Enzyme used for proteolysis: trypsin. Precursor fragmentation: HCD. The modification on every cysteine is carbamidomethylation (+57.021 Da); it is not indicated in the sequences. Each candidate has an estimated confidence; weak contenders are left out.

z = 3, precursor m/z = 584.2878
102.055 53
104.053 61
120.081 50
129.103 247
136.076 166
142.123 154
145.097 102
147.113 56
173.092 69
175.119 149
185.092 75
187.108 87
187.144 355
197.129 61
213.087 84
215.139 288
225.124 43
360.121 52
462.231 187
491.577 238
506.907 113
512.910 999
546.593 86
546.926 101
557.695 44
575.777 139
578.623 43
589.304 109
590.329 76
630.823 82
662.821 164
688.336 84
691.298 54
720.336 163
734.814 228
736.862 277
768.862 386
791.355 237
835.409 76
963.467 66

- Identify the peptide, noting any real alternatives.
  ITPDM[Oxidation]TLQNMKGTER (0.99)

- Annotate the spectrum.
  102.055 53 immonium E
104.053 61 immonium M
120.081 50 n/a
129.103 247 n/a
136.076 166 n/a
142.123 154 n/a
145.097 102 n/a
147.113 56 n/a
173.092 69 n/a
175.119 149 y1
185.092 75 n/a
187.108 87 n/a
187.144 355 a2
197.129 61 b2-H2O
213.087 84 n/a
215.139 288 b2
225.124 43 n/a
360.121 52 internal PDM[Oxidation]
462.231 187 y4
491.577 238 n/a
506.907 113 n/a
512.910 999 y13 3+
546.593 86 y14 3+
546.926 101 y14 3+ isotope
557.695 44 n/a
575.777 139 n/a
578.623 43 n/a
589.304 109 y10 2+
590.329 76 y5
630.823 82 y11-CH4SO 2+
662.821 164 y11 2+
688.336 84 y12-CH4SO 2+
691.298 54 n/a
720.336 163 y12 2+
734.814 228 n/a
736.862 277 y13-CH4SO 2+
768.862 386 y13 2+
791.355 237 n/a
835.409 76 y7
963.467 66 y8